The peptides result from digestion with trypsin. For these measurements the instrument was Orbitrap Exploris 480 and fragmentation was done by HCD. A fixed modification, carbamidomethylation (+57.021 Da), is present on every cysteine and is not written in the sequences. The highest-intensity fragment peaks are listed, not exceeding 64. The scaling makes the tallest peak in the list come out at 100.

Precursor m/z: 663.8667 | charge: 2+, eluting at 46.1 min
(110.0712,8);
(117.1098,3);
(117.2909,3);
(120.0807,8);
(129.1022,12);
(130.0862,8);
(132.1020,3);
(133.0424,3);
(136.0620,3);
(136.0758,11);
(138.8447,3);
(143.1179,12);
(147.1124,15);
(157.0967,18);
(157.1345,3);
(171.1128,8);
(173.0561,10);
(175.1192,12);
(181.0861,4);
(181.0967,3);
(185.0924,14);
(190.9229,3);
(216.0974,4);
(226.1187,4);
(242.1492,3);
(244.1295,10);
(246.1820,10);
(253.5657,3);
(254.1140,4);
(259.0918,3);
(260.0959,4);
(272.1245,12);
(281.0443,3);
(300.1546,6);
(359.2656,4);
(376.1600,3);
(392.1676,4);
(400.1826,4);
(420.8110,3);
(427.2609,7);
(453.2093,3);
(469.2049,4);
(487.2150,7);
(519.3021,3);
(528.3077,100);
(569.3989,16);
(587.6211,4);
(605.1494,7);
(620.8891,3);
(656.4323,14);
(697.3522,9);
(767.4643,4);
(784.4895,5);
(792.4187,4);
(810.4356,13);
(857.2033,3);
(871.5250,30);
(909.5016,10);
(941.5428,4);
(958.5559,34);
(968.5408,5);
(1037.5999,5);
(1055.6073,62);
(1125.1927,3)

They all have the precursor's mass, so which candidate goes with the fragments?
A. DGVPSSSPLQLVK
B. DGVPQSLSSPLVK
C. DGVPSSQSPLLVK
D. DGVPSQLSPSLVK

Candidate C.

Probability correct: 99%
Fragment matches:
129.1022 → y1-H2O
130.0862 → y1-NH3
147.1124 → y1
157.0967 → GV internal
173.0561 → b2
185.0924 → PS internal
216.0974 → SQ internal
244.1295 → a3
246.1820 → y2
254.1140 → b3-H2O
272.1245 → b3
359.2656 → y3
400.1826 → PSSQ internal
427.2609 → y8-H2O(2+)
487.2150 → PSSQS internal
519.3021 → y10-H2O(2+)
528.3077 → y10(2+)
569.3989 → y5
656.4323 → y6
767.4643 → y7-NH3
784.4895 → y7
871.5250 → y8
958.5559 → y9
1037.5999 → y10-H2O
1055.6073 → y10